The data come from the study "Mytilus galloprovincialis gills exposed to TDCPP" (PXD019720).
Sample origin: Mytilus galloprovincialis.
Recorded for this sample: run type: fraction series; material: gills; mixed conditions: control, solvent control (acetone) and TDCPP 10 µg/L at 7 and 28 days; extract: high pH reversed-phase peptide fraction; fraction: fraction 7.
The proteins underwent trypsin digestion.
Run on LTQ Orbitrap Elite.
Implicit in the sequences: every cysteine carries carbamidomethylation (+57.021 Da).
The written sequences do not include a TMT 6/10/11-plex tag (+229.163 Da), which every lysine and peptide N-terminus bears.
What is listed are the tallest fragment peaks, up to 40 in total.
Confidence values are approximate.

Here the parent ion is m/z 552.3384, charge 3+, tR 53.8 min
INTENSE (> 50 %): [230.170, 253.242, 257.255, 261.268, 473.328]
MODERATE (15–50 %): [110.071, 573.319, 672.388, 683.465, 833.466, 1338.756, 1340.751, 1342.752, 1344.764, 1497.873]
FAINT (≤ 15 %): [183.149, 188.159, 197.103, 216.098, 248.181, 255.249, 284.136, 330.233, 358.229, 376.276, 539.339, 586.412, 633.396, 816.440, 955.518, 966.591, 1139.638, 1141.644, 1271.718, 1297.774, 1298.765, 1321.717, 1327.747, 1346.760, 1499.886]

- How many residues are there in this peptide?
  It has 11 residues.

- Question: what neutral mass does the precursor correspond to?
  The expression (m/z − 1.00728) × 3 evaluates to 1653.993 Da.

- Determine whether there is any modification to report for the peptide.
  No, nothing to report.

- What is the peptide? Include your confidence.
  QSQVSGRPLPK (firm)

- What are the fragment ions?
  y2 473.328 | whole tag 230.170 | y4 683.465 | b3 573.319 | b4 672.388 | y1 376.276 | b1 358.229 | b7-NH3 955.518 | y3 586.412 | b6 816.440 | a1 330.233 | y10 1297.774 | y7-NH3 966.591

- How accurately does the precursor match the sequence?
  The error is +0.1 ppm, given a calculated m/z of 552.3383.

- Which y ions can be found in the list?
  y1, y2, y3, y4 and y10.